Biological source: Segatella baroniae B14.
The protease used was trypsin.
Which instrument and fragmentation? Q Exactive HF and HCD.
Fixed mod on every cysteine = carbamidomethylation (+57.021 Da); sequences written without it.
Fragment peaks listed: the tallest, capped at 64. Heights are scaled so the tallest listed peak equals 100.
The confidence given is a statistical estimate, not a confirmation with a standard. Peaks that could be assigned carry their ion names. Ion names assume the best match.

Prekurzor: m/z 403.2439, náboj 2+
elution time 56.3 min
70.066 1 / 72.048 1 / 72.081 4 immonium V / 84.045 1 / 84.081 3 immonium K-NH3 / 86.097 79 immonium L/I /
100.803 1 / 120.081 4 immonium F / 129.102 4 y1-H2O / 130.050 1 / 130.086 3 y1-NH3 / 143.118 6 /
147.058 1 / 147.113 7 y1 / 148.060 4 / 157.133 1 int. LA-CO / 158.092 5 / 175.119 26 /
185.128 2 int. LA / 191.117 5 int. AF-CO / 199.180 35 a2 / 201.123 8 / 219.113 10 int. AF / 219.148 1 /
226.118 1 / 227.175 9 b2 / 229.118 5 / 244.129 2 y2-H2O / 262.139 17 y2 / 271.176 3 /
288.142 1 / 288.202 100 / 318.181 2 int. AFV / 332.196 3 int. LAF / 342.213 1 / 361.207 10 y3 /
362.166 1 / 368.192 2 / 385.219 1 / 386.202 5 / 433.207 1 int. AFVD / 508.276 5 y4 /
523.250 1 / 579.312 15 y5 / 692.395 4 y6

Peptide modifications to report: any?
Nope.

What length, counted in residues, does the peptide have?
A total of 7 residues.

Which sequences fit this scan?
LLAFVDK
Probability: 99%

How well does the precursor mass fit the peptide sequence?
Calculation gives m/z 403.2445, hence an error of -1.6 ppm.

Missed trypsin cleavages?
No missed sites.

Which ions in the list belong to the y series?
y1, y2, y3, y4, y5 and y6.

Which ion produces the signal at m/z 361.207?
m/z 361.207 is y3: the last 3 residues (VDK), charge 1+.